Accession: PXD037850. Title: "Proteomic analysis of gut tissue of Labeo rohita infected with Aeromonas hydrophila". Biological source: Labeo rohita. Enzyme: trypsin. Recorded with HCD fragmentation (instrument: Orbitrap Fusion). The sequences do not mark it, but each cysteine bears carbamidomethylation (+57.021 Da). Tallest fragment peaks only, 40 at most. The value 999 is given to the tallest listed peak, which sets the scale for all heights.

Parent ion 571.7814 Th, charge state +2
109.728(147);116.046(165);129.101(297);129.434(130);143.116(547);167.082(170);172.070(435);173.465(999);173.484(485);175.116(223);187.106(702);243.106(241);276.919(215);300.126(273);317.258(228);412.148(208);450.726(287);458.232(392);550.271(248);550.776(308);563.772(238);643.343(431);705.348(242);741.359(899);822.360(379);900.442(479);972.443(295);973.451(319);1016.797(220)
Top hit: (+43.01)-GAAGEAGKPGER (confidence 80%); else another sequence or form (confidence 20%)
Neutral mass: 1141.548 Da
Peak labels: y1 at 175.116, y4 at 458.232, y6 at 643.343, y9 at 900.442, y9++ at 450.726, b2 at 172.070, b3 at 243.106, b4 at 300.126, b10-NH3 at 822.360